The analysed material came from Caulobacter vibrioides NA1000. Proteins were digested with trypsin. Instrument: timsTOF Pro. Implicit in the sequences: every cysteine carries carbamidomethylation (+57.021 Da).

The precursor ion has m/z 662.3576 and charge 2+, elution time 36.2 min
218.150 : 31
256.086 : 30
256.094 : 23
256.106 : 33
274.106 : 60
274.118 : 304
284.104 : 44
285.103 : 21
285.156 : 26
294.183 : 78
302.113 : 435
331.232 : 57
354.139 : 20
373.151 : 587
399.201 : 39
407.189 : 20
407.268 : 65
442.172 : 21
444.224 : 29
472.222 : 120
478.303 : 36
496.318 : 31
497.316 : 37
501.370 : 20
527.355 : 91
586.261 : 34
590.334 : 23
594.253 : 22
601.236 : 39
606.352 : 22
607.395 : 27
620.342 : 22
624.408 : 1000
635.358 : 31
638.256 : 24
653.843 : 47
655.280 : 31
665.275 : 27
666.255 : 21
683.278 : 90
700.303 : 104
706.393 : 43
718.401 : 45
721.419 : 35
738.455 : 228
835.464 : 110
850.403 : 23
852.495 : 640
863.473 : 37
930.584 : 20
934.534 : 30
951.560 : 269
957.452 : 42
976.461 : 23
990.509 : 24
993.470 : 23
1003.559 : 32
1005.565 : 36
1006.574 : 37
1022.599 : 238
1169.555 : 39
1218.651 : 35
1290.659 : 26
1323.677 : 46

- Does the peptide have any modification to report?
  No, none to report.

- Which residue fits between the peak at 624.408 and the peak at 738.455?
  The spacing of 114.047 matches asparagine (N), whose residue mass is 114.043.

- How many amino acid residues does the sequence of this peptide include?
  Peptide length = 12 residues.

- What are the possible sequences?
  DWAVNNPPVLAK (99%)

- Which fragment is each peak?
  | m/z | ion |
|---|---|
| 218.15 | y2 |
| 274.12 | a2 |
| 284.10 | b2-H2O |
| 285.16 | int(AVN) |
| 294.18 | int(PPV) |
| 302.11 | b2 |
| 331.23 | y3 |
| 373.15 | b3 |
| 399.20 | int(AVNN) |
| 407.27 | int(PPVL) |
| 444.22 | a4 |
| 472.22 | b4 |
| 478.30 | int(PPVLA) |
| 527.36 | y5 |
| 586.26 | b5 |
| 624.41 | y6 |
| 653.84 | precursor-NH3(2+) |
| 683.28 | b6-NH3 |
| 700.30 | b6 |
| 721.42 | y7-NH3 |
| 738.46 | y7 |
| 835.46 | y8-NH3 |
| 852.50 | y8 |
| 934.53 | y9-NH3 |
| 951.56 | y9 |
| 976.46 | b9-NH3 |
| 993.47 | b9 |
| 1005.57 | y10-NH3 |
| 1006.57 | y10-NH3 13C |
| 1022.60 | y10 |